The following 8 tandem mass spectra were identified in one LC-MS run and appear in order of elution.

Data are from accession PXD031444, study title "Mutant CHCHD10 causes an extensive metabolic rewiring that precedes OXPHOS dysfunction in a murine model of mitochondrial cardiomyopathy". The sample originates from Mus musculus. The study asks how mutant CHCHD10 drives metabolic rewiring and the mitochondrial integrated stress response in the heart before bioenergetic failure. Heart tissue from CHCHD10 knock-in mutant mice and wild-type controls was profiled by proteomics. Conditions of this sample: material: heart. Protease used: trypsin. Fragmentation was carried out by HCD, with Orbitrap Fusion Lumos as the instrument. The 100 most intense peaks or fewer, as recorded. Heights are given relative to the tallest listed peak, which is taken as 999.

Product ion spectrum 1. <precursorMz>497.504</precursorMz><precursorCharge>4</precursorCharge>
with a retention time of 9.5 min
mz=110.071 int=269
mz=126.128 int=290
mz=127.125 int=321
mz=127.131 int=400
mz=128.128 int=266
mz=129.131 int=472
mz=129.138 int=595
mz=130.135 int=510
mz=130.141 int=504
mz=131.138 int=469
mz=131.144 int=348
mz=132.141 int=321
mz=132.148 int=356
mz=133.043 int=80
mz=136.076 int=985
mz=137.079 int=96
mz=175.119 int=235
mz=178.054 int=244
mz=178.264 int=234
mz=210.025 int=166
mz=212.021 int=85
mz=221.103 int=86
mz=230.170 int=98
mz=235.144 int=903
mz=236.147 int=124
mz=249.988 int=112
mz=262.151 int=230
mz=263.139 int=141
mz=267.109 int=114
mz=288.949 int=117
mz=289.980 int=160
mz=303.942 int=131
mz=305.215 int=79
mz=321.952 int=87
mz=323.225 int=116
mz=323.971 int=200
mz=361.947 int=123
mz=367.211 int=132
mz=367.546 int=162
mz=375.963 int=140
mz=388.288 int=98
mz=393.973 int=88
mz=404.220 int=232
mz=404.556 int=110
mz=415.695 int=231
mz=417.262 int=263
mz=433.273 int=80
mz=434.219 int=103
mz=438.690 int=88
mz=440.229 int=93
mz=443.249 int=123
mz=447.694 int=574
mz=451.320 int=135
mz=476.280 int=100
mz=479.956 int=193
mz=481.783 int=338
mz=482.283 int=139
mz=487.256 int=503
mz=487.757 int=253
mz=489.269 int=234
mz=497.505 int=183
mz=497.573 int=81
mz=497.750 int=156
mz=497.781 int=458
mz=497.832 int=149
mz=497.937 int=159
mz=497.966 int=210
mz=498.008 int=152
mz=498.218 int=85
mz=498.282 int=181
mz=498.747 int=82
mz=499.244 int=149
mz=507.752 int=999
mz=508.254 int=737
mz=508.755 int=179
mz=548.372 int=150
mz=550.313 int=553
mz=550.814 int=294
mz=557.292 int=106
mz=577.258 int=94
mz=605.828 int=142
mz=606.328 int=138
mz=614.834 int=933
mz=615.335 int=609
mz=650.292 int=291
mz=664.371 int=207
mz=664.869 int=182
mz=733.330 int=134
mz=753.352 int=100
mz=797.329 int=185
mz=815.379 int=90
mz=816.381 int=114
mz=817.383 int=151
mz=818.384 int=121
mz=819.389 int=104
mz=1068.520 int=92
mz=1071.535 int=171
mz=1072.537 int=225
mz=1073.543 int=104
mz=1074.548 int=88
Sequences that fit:
- [+304.2071]-AGPGDRDPPSRGEESR (confidence 90%)
Modifications: a TMTpro tag on the N-terminus | Share of listed intensity explained: 36% | Backbone bonds with an ion: 5 of 15 | Neutral mass: 1985.987 Da | Order not fixed by the main ion series: A1-G2, P3-D7, P8-R11, G12-E14
Labelled peaks:
* 126.13 = tag reporter
* 127.13 = tag reporter
* 127.13 = tag reporter
* 128.13 = tag reporter
* 129.13 = tag reporter
* 129.14 = tag reporter
* 130.14 = tag reporter
* 130.14 = tag reporter
* 131.14 = tag reporter
* 131.14 = tag reporter
* 132.14 = tag reporter
* 132.15 = tag reporter
* 175.12 = y1+
* 262.15 = y2+
* 305.22 = tag ion
* 433.27 = b2+
* 487.26 = b7++
* 487.76 = b7++ isotope
* 497.51 = p++++
* 499.24 = y9-NH3++
* 507.75 = y9++
* 508.25 = y9++ isotope
* 508.76 = y9++ 2nd isotope
* 577.26 = y5+

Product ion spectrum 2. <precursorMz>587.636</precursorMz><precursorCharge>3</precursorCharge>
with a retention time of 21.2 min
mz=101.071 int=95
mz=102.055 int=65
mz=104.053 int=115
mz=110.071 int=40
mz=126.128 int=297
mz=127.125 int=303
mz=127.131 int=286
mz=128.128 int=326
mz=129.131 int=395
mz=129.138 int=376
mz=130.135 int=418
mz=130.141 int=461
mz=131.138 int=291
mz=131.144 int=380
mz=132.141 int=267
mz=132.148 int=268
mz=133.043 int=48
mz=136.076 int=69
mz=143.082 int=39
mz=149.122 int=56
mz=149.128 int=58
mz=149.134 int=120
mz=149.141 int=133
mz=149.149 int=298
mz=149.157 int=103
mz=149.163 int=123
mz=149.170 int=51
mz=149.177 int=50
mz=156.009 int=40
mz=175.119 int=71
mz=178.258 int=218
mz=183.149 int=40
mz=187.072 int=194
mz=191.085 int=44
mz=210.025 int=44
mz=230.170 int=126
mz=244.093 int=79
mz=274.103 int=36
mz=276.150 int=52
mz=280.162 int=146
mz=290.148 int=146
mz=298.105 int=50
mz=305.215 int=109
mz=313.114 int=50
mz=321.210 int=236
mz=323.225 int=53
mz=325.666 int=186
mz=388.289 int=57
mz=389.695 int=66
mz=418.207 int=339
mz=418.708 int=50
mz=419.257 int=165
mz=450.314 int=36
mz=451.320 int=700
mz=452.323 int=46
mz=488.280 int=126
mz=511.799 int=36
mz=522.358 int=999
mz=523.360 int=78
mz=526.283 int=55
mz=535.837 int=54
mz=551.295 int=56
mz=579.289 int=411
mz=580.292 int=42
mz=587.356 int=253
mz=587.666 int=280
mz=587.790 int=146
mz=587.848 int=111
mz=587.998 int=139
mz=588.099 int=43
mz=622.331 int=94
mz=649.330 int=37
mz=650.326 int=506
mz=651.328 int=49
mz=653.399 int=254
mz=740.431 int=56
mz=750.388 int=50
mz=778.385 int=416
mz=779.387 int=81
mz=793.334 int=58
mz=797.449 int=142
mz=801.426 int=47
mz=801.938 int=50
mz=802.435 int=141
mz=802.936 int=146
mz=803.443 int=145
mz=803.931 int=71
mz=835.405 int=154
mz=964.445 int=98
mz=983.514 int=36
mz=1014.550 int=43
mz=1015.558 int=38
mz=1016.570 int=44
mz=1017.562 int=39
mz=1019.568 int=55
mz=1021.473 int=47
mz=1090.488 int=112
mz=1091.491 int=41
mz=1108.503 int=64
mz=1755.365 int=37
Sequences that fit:
- [+304.2071]-NC[+57.0215]AQGEGSMAK[+304.2071] (confidence 99%)
Modifications: a TMTpro tag on the N-terminus, carbamidomethylation on C2 and a TMTpro tag on K11 | Share of listed intensity explained: 64% | Backbone bonds with an ion: 10 of 10 | Neutral mass: 1759.886 Da | Order not fixed by the main ion series: none
Labelled peaks:
* 101.07 = imm(Q)
* 102.06 = imm(E)
* 104.05 = imm(M)
* 126.13 = tag reporter
* 127.13 = tag reporter
* 127.13 = tag reporter
* 128.13 = tag reporter
* 129.13 = tag reporter
* 129.14 = tag reporter
* 130.14 = tag reporter
* 130.14 = tag reporter
* 131.14 = tag reporter
* 131.14 = tag reporter
* 132.14 = tag reporter
* 132.15 = tag reporter
* 133.04 = imm(C(cam))
* 187.07 = int GE
* 244.09 = int GEG
* 274.10 = int EGS
* 305.22 = tag ion
* 419.26 = b1+
* 451.32 = y1+
* 452.32 = y1+ isotope
* 522.36 = y2+
* 523.36 = y2+ isotope
* 551.30 = a2+
* 579.29 = b2+
* 580.29 = b2+ isotope
* 622.33 = a3+
* 650.33 = b3+
* 651.33 = b3+ isotope
* 653.40 = y3+
* 740.43 = y4+
* 750.39 = a4+
* 778.39 = b4+
* 779.39 = b4+ isotope
* 797.45 = y5+
* 835.41 = b5+
* 964.45 = b6+
* 983.51 = y7+
* 1021.47 = b7+
* 1090.49 = b8-H2O+
* 1091.49 = b8-H2O+ isotope
* 1108.50 = b8+

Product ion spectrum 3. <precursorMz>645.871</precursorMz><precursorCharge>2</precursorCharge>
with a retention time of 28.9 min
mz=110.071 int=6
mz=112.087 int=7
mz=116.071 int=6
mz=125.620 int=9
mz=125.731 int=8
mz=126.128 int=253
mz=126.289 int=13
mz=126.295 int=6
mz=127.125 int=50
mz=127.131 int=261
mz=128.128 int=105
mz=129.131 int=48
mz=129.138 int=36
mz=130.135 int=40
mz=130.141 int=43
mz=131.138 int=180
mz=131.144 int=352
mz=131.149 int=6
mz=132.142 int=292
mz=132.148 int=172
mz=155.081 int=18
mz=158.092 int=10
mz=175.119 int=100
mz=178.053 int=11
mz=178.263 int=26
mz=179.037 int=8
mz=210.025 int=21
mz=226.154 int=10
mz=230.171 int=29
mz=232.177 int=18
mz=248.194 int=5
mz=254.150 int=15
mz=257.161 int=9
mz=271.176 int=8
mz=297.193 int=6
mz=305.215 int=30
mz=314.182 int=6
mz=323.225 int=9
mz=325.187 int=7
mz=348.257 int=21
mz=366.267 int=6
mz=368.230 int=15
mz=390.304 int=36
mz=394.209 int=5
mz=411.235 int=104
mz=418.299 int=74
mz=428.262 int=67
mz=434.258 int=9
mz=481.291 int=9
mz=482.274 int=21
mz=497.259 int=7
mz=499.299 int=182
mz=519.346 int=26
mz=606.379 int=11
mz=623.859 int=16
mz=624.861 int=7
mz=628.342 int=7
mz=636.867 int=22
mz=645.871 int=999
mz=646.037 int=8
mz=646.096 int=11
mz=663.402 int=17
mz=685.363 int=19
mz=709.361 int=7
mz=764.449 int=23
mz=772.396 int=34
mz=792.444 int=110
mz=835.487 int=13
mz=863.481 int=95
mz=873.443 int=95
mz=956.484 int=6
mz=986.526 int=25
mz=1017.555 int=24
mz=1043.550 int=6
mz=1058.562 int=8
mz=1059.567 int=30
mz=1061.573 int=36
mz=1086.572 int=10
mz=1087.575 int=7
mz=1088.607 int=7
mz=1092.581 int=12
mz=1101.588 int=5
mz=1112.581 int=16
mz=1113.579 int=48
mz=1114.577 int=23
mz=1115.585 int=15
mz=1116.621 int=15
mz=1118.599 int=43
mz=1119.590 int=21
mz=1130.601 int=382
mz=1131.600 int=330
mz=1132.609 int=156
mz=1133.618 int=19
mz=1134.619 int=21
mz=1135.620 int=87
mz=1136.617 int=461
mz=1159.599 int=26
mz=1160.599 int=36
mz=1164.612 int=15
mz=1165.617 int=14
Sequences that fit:
- [+304.2071]-LTSGEAPGVR (confidence 99%)
Modifications: a TMTpro tag on the N-terminus | Share of listed intensity explained: 65% | Backbone bonds with an ion: 8 of 9 | Neutral mass: 1289.727 Da | Order not fixed by the main ion series: P7-G8
Labelled peaks:
* 112.09 = imm(R-NH3)
* 126.13 = tag reporter
* 127.13 = tag reporter
* 127.13 = tag reporter
* 128.13 = tag reporter
* 129.13 = tag reporter
* 129.14 = tag reporter
* 130.14 = tag reporter
* 130.14 = tag reporter
* 131.14 = tag reporter
* 131.14 = tag reporter
* 131.15 = tag reporter
* 132.14 = tag reporter
* 132.15 = tag reporter
* 158.09 = y1-NH3+
* 175.12 = y1+
* 254.15 = int PGV
* 257.16 = y2-NH3+
* 305.22 = tag ion
* 314.18 = y3-NH3+
* 325.19 = int APGV
* 390.30 = a1+
* 411.24 = y4-NH3+
* 418.30 = b1+
* 428.26 = y4+
* 482.27 = y5-NH3+
* 499.30 = y5+
* 519.35 = b2+
* 606.38 = b3+
* 628.34 = y6+
* 636.87 = p-H2O++
* 645.87 = p++
* 663.40 = b4+
* 685.36 = y7+
* 764.45 = a5+
* 772.40 = y8+
* 792.44 = b5+
* 835.49 = a6+
* 863.48 = b6+
* 873.44 = y9+
* 1017.56 = b8+
* 1116.62 = b9+

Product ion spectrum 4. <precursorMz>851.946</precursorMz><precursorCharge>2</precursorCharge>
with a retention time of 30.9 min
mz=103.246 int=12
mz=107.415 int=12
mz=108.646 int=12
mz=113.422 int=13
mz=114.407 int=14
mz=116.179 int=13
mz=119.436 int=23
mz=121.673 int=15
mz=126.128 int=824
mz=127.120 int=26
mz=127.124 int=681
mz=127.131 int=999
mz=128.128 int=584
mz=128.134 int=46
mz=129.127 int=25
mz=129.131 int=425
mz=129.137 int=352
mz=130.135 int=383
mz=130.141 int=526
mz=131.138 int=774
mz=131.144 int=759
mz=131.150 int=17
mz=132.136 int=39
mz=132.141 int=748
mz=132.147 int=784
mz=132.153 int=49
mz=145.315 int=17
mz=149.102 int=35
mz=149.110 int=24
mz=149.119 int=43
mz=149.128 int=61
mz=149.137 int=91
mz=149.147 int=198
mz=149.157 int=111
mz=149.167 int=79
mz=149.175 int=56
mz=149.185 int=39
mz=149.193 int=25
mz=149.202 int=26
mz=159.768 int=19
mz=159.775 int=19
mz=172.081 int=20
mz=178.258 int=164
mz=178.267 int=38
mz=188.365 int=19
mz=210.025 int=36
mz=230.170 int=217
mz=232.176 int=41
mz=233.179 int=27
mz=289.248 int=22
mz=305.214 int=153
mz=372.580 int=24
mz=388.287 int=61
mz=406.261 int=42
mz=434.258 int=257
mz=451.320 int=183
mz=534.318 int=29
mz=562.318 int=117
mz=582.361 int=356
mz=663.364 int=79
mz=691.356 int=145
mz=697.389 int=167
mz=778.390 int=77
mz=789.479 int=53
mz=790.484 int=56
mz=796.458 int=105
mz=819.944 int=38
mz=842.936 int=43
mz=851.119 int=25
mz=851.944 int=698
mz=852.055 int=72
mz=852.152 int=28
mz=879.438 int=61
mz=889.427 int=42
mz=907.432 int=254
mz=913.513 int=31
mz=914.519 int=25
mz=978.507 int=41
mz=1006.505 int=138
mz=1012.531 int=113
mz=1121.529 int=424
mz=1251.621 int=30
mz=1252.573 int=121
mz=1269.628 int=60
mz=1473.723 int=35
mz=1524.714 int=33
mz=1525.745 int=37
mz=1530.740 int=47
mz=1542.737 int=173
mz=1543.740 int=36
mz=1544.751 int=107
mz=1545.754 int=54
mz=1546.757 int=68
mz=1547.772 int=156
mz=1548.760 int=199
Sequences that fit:
- [+304.2071]-EQESEVDMK[+304.2071] (confidence 99%)
Modifications: a TMTpro tag on the N-terminus and a TMTpro tag on K9 | Share of listed intensity explained: 80% | Backbone bonds with an ion: 8 of 8 | Neutral mass: 1701.877 Da | Order not fixed by the main ion series: none
Labelled peaks:
* 126.13 = tag reporter
* 127.12 = tag reporter
* 127.12 = tag reporter
* 127.13 = tag reporter
* 128.13 = tag reporter
* 128.13 = tag reporter
* 129.13 = tag reporter
* 129.13 = tag reporter
* 129.14 = tag reporter
* 130.14 = tag reporter
* 130.14 = tag reporter
* 131.14 = tag reporter
* 131.14 = tag reporter
* 131.15 = tag reporter
* 132.14 = tag reporter
* 132.14 = tag reporter
* 132.15 = tag reporter
* 132.15 = tag reporter
* 305.21 = tag ion
* 406.26 = a1+
* 434.26 = b1+
* 451.32 = y1+
* 534.32 = a2+
* 562.32 = b2+
* 582.36 = y2+
* 663.36 = a3+
* 691.36 = b3+
* 697.39 = y3+
* 778.39 = b4+
* 796.46 = y4+
* 842.94 = p-H2O++
* 851.94 = p++
* 879.44 = a5+
* 889.43 = b5-H2O+
* 907.43 = b5+
* 978.51 = a6+
* 1006.51 = b6+
* 1012.53 = y6+
* 1121.53 = b7+
* 1251.62 = y8-H2O+
* 1252.57 = b8+
* 1269.63 = y8+

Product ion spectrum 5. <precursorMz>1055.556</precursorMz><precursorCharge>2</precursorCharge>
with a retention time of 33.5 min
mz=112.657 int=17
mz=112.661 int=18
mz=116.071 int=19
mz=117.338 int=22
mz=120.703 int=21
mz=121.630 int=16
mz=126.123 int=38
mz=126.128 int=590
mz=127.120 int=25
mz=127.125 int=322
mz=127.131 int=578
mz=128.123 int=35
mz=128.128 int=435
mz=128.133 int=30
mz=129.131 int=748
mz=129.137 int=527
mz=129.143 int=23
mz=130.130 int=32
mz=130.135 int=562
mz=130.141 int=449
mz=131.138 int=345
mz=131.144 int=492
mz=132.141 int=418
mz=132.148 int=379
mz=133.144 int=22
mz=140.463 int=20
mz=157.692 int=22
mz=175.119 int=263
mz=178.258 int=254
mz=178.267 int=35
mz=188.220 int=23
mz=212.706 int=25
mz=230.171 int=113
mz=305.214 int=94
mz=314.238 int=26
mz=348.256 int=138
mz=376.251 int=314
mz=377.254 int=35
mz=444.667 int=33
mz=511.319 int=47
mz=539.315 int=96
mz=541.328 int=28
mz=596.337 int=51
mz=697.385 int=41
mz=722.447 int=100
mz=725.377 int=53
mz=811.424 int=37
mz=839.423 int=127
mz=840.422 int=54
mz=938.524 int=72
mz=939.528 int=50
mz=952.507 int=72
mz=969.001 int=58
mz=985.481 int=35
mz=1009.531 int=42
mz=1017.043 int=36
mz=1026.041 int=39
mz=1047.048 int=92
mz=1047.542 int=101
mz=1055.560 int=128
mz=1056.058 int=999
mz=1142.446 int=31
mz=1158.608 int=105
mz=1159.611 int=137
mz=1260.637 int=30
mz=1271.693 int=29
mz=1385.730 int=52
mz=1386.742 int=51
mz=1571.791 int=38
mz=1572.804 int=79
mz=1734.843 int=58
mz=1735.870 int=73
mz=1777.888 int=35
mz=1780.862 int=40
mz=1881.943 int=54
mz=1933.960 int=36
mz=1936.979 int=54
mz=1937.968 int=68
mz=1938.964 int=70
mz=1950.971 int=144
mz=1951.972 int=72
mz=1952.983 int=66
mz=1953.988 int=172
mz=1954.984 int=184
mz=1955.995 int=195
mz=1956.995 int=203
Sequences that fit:
- [+304.2071]-AYGENIGYSEK[+304.2071]DR (confidence 99%)
Modifications: a TMTpro tag on the N-terminus and a TMTpro tag on K11 | Share of listed intensity explained: 71% | Backbone bonds with an ion: 10 of 12 | Neutral mass: 2109.097 Da | Order not fixed by the main ion series: S9-E10, K11-D12
Labelled peaks:
* 126.12 = tag reporter
* 126.13 = tag reporter
* 127.12 = tag reporter
* 127.13 = tag reporter
* 127.13 = tag reporter
* 128.12 = tag reporter
* 128.13 = tag reporter
* 128.13 = tag reporter
* 129.13 = tag reporter
* 129.14 = tag reporter
* 129.14 = tag reporter
* 130.13 = tag reporter
* 130.14 = tag reporter
* 130.14 = tag reporter
* 131.14 = tag reporter
* 131.14 = tag reporter
* 132.14 = tag reporter
* 132.15 = tag reporter
* 133.14 = tag reporter
* 175.12 = y1+
* 305.21 = tag ion
* 348.26 = a1+
* 376.25 = b1+
* 377.25 = b1+ isotope
* 511.32 = a2+
* 539.32 = b2+
* 596.34 = b3+
* 697.39 = a4+
* 722.45 = y3+
* 725.38 = b4+
* 811.42 = a5+
* 839.42 = b5+
* 840.42 = b5+ isotope
* 938.52 = y5+
* 939.53 = y5+ isotope
* 952.51 = b6+
* 1009.53 = b7+
* 1047.05 = p-NH3++
* 1047.54 = p-NH3++ isotope
* 1055.56 = p++
* 1158.61 = y7+
* 1159.61 = y7+ isotope
* 1271.69 = y8+
* 1385.73 = y9+
* 1386.74 = y9+ isotope
* 1571.79 = y11+

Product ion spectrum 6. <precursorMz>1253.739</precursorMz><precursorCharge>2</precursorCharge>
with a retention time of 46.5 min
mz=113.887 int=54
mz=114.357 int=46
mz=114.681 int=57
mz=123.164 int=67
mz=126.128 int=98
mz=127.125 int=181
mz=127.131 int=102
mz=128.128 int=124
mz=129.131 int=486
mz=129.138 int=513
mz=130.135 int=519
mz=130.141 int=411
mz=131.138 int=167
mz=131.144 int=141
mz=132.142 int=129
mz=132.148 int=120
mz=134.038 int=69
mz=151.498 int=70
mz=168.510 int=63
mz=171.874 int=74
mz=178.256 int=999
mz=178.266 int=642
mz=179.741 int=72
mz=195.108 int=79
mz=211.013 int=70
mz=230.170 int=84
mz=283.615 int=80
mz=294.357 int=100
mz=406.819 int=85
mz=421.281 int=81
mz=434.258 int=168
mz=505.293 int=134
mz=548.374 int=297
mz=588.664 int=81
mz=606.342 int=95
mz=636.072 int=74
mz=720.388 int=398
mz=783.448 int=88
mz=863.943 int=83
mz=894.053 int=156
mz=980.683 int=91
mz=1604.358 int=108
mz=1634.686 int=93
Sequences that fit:
- [+304.2071]-EATNPPIIQEEK[+304.2071]PK[+304.2071] (confidence 90%)
Modifications: a TMTpro tag on the N-terminus, a TMTpro tag on K12 and a TMTpro tag on K14 | Share of listed intensity explained: 58% | Backbone bonds with an ion: 6 of 13 | Neutral mass: 2505.463 Da | Order not fixed by the main ion series: P5-E11, P13-K14
Labelled peaks:
* 126.13 = tag reporter
* 127.13 = tag reporter
* 127.13 = tag reporter
* 128.13 = tag reporter
* 129.13 = tag reporter
* 129.14 = tag reporter
* 130.14 = tag reporter
* 130.14 = tag reporter
* 131.14 = tag reporter
* 131.14 = tag reporter
* 132.14 = tag reporter
* 132.15 = tag reporter
* 421.28 = int PPII
* 434.26 = b1+
* 505.29 = b2+
* 548.37 = y2+
* 606.34 = b3+
* 720.39 = b4+
* 894.05 = y10++
* 980.68 = y3+

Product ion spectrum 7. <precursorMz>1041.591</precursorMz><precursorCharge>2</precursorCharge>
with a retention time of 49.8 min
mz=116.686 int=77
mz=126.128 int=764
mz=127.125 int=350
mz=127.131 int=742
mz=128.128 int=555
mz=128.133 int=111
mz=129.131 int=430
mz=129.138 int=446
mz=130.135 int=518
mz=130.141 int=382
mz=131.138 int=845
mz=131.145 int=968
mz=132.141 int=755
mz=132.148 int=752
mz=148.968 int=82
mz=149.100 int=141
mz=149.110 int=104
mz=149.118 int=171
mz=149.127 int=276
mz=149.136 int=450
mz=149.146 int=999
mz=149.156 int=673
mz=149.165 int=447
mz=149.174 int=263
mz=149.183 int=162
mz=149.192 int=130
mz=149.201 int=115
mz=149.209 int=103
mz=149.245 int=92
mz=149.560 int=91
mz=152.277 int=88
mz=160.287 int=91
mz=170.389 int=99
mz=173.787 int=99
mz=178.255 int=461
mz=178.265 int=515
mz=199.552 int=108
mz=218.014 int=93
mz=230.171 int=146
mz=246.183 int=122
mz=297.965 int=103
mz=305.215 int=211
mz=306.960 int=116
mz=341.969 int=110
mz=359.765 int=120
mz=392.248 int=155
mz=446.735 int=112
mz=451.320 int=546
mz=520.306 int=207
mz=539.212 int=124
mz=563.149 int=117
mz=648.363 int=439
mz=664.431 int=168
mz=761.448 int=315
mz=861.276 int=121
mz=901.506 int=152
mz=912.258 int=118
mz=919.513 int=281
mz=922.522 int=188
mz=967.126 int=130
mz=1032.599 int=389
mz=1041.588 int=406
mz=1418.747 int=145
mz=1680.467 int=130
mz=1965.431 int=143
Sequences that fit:
- [+304.2071]-SQQLSALQEENVK[+304.2071] (confidence 99%)
Modifications: a TMTpro tag on the N-terminus and a TMTpro tag on K13 | Share of listed intensity explained: 59% | Backbone bonds with an ion: 9 of 12 | Neutral mass: 2081.167 Da | Order not fixed by the main ion series: S5-A6, N11-V12
Labelled peaks:
* 126.13 = tag reporter
* 127.13 = tag reporter
* 127.13 = tag reporter
* 128.13 = tag reporter
* 128.13 = tag reporter
* 129.13 = tag reporter
* 129.14 = tag reporter
* 130.14 = tag reporter
* 130.14 = tag reporter
* 131.14 = tag reporter
* 131.15 = tag reporter
* 132.14 = tag reporter
* 132.15 = tag reporter
* 305.22 = tag ion
* 392.25 = b1+
* 451.32 = y1+
* 520.31 = b2+
* 648.36 = b3+
* 664.43 = y3+
* 761.45 = b4+
* 901.51 = b6-H2O+
* 919.51 = b6+
* 922.52 = y5+
* 1032.60 = b7+
* 1041.59 = p++
* 1418.75 = b10+

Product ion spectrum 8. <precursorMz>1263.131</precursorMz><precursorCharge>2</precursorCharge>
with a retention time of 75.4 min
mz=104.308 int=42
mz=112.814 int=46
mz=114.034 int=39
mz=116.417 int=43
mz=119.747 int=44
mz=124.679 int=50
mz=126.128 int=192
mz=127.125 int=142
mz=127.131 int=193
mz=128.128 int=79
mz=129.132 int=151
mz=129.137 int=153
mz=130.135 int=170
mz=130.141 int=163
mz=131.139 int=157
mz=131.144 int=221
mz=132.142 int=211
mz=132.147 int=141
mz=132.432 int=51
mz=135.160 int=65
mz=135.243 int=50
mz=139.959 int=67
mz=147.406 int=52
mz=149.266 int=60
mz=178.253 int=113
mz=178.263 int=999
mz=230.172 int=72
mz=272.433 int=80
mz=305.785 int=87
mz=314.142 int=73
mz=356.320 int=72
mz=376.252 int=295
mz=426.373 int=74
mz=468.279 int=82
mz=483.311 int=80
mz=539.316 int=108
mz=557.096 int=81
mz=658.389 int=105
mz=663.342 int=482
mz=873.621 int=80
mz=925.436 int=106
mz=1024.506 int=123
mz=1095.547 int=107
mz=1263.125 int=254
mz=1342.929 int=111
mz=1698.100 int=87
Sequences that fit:
- [+304.2071]-AYFTEESGQIAVFDATNTTR (confidence 90%)
Modifications: a TMTpro tag on the N-terminus | Share of listed intensity explained: 58% | Backbone bonds with an ion: 6 of 19 | Neutral mass: 2524.247 Da | Order not fixed by the main ion series: F3-I10, F13-D14, A15-R20
Labelled peaks:
* 126.13 = tag reporter
* 127.13 = tag reporter
* 127.13 = tag reporter
* 128.13 = tag reporter
* 129.13 = tag reporter
* 129.14 = tag reporter
* 130.14 = tag reporter
* 130.14 = tag reporter
* 131.14 = tag reporter
* 131.14 = tag reporter
* 132.14 = tag reporter
* 132.15 = tag reporter
* 135.16 = tag reporter
* 376.25 = b1+
* 539.32 = b2+
* 658.39 = a3+
* 663.34 = y6+
* 925.44 = y8+
* 1024.51 = y9+
* 1095.55 = y10+
* 1263.13 = p++